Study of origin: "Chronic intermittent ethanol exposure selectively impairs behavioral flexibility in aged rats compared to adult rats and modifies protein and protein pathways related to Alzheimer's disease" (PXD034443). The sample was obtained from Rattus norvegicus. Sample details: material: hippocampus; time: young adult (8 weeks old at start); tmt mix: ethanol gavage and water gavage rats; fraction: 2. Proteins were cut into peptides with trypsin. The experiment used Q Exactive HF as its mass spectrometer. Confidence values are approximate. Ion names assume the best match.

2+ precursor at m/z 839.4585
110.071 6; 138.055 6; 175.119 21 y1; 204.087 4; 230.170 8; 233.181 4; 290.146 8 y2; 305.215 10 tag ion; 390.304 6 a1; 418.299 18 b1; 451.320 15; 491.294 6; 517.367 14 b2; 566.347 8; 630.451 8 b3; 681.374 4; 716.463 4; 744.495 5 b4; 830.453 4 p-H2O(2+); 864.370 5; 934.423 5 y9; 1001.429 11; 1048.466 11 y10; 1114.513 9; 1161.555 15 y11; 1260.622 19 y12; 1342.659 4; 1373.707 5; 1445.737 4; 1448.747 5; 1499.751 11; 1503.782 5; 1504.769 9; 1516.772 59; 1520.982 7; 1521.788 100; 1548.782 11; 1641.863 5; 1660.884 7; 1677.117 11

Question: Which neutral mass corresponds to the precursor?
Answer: Using (m/z − 1.00728) × 2, the mass is 1676.902 Da.

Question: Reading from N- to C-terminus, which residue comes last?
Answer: Arginine (R)

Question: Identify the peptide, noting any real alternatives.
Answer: (+304.21)-LVINSGNGTVEDR 0.99

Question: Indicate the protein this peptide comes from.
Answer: CD44 antigen (Cd44, P26051), residues 443 to 455.

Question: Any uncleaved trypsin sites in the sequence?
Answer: Zero missed sites.

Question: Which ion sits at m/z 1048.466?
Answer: The peak at m/z 1048.466 is the ion y10, which here means the last 10 residues (NSGNGTVEDR), charge 1+.

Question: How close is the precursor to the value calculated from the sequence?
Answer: m/z (calc) = 839.4582; error = +0.4 ppm.